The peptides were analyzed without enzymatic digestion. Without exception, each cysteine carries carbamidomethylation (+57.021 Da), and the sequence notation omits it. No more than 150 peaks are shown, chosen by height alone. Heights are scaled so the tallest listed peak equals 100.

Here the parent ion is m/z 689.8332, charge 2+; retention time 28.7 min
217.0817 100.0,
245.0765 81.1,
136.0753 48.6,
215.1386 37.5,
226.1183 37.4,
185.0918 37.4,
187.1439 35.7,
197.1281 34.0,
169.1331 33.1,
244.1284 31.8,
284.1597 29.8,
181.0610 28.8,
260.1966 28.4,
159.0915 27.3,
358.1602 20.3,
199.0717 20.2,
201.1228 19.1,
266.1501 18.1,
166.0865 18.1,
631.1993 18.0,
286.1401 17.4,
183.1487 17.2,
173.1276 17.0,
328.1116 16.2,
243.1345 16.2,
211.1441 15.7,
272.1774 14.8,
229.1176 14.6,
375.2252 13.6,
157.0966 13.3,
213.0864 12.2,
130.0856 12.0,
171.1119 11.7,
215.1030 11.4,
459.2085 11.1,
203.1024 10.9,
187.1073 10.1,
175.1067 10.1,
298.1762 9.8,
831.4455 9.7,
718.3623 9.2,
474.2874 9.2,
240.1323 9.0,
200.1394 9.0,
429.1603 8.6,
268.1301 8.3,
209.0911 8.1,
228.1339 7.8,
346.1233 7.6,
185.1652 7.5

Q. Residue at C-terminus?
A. Leucine or isoleucine, symbol L/I.

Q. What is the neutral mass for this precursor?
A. In daltons, 1377.652, from (m/z − 1.00728) × 2.

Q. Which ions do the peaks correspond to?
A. {"217.0817": "a2", "245.0765": "b2", "260.1966": "y2", "328.1116": "b3-H2O", "346.1233": "b3", "358.1602": "int LED", "375.2252": "y3", "429.1603": "b4-H2O", "459.2085": "int TLED", "474.2874": "y4", "718.3623": "y6", "831.4455": "y7"}

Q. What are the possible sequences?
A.
1) DETTTLEDVDKL (confidence 99%)

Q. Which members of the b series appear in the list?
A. b2 and b3.

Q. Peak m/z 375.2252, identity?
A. Peak m/z 375.2252 -> y3: the last 3 residues (DKL), charge 1+.

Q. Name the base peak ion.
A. The peak at m/z 217.0817 is the ion a2, which here means the first 2 residues (DE), charge 1+, minus CO.

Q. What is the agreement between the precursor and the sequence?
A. The calculated m/z equals 689.8328; accordingly, the error equals +0.5 ppm.